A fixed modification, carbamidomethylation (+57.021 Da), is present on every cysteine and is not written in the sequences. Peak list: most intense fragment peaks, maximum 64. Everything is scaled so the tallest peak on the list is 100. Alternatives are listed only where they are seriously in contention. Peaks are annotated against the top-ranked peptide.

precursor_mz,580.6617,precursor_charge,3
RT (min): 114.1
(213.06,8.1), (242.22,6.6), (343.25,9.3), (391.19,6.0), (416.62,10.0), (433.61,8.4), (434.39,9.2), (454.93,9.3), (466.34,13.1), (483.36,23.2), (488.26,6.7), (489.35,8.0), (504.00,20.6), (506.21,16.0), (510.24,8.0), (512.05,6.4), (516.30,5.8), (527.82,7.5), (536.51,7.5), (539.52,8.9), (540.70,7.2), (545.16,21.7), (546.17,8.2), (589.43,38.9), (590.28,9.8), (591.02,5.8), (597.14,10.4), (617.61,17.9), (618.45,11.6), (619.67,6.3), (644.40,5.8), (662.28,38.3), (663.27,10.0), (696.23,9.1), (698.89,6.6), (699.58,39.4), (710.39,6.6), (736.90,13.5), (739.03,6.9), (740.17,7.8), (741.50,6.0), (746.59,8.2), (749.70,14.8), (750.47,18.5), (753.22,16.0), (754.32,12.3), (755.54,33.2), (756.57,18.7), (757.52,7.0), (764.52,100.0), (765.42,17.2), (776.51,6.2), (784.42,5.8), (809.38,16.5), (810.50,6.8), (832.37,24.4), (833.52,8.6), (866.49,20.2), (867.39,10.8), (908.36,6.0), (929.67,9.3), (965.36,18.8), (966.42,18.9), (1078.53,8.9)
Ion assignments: y2 (242.22); y3 (343.25); y4 (506.21); y6 (662.28); y8 (832.37); y8²⁺ (416.62); y15²⁺ (764.52); b2 (213.06); b7 (710.39); b8 (809.38); b9 (908.36); b9²⁺ (454.93); b10 (965.36); b10²⁺ (483.36); b11 (1078.53); b12²⁺ (589.43); b14²⁺ (699.58); y4-H2O (488.26); y15-H2O²⁺ (755.54); b4-H2O (391.19); b16-H2O²⁺ (784.42); y9²⁺ or b5 (466.34); y6 13C (663.27); b8 13C (810.50); y8 13C (833.52)
Leading candidate: VLPVGDEVVGIVGYTSK[+8.0142], confident, 99%
Elemental formula: C73[13C]6H130N16[15N]2O25
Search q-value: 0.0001
Source protein: 5'-nucleotidase (NT5E, P21589)
Protein positions: 163-179
Residues whose order the peaks leave open: V1-L2, P3-E7, S16-K17

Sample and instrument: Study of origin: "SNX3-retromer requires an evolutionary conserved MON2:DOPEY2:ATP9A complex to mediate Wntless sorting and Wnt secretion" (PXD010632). The biological material was derived from Homo sapiens. Conditions of this sample: strain: RPE-1; material: cell lysate; extract: GFP nanotrap immunoprecipitation; silac channels: GFP (light), GFP-SNX3 (medium), GFP-SNX12 (heavy). The digest was prepared with trypsin. Which instrument and fragmentation? LTQ Orbitrap Velos and CID. Fragments were measured at unit resolution, so match them within 0.5 m/z.